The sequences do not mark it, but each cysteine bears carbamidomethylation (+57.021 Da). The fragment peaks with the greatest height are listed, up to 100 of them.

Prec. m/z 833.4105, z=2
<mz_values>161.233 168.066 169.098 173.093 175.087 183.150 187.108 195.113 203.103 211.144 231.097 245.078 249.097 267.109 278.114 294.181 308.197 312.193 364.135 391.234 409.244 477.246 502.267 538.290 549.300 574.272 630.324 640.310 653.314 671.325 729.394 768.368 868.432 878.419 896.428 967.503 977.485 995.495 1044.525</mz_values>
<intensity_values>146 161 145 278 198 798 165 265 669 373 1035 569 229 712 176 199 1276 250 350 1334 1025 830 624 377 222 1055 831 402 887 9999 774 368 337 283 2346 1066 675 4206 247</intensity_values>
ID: EHPLYQGAVPPLTED
Chance of being right: 99%
Theoretical neutral mass: 1664.8046 Da
Explained intensity: 89%
Source protein: Extracellular serine/threonine protein kinase FAM20C (Fam20c, Q5MJS3)
Protein positions: 161-175
Organism: Mus musculus
Precursor neutral mass: 1664.806 Da
Peak annotations: 671.33 (y6), 995.50 (b9), 896.43 (b8), 308.20 (int. PPL), 967.50 (a9), 574.27 (y5), 231.10 (int. TE), 409.24 (int. PPLT), 653.31 (y6-H2O), 630.32 (int. PLYQGA), 477.25 (b4), 183.15 (int. PL-CO), 267.11 (b2), 977.49 (b9-H2O), 203.10 (int. TE-CO), 502.27 (int. PLYQ), 245.08 (y2-H2O), 640.31 (b5), 538.29 (int. PPLTE), 211.14 (int. PL), 768.37 (b6), 364.14 (y3), 868.43 (a8), 878.42 (b8-H2O), 195.11 (int. PP), 312.19 (int. PLT), 249.10 (b2-H2O), 294.18 (int. VPP)

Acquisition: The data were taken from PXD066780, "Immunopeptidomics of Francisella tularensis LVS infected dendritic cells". The samples were not digested with a protease. Acquisition was done on Q Exactive.